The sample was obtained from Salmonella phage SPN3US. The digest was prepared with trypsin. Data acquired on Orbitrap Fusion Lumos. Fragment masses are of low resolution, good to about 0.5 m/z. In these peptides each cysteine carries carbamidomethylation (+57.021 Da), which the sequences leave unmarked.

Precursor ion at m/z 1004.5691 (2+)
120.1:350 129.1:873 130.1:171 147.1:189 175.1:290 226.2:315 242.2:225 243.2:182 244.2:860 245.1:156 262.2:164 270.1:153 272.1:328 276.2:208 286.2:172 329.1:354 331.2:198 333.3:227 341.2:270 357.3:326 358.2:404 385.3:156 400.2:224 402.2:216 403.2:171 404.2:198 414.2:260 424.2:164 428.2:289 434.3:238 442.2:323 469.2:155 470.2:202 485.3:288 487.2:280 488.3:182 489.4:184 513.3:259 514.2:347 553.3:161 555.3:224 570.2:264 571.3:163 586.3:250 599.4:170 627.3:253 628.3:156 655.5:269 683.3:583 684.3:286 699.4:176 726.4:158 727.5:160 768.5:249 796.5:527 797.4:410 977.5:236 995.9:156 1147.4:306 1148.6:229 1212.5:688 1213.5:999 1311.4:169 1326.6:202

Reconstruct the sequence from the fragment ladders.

The neutral mass is 2007.124 Da for the 2+ precursor at m/z 1004.5691.

From the C-terminus, the y series, with water plus one proton (19.018) as its origin:
y1 147.1: +128.1 = K/Q
y2 244.2: +97.1 = P
y3 358.2: +114.0 = N
y4 487.2: +129.0 = E
y5 586.3: +99.1 = V
y6 699.4: +113.1 = L/I
y(n) 1212.5: +513.1 = an open gap
Gap from the last y ion to MH+: 795.6 = an open gap

In the b series, reading runs from the N-terminus and begins at a proton (1.007):
b2 242.2: +241.2 = a gap consistent with K/Q + L/I
b3 357.3: +115.1 = D
b4 414.2: +56.9 = G
b5 513.3: +99.1 = V
b6 570.2: +56.9 = G
b7 683.3: +113.1 = L/I
b8 796.5: +113.2 = L/I

Together the steps give <241.2>DGVGLL<513.1>LVENP(K/Q), with each open stretch written as its mass. Each L may be isoleucine.

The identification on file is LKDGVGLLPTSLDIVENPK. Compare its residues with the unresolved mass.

LK weighs 241.179, for the gap of 241.2.
PTSLD weighs 513.243, for the gap of 513.1.
The peptide's calculated mass is 2007.125 Da.

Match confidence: confident, 99%
Peaks accounted for: y1 +K at 147.1 | y2 +P at 244.2 | y3 +N at 358.2 | y4 +E at 487.2 | y5 +V at 586.3 | y6 +I at 699.4 | y11 at 1212.5 | b2 +LK at 242.2 | b3 +D at 357.3 | b4 +G at 414.2 | b5 +V at 513.3 | b6 +G at 570.2 | b7 +L at 683.3 | b8 +L at 796.5 | y1-H2O at 129.1 | y2-H2O at 226.2 | y3-NH3 at 341.2 | y4-H2O at 469.2 | y4-NH3 at 470.2 | b6-NH3 at 553.3 | b10-NH3 at 977.5 | a3 at 329.1 | a5 at 485.3 | a8 at 768.5 | a7 or b13^2+ at 655.5 | b7 13C at 684.3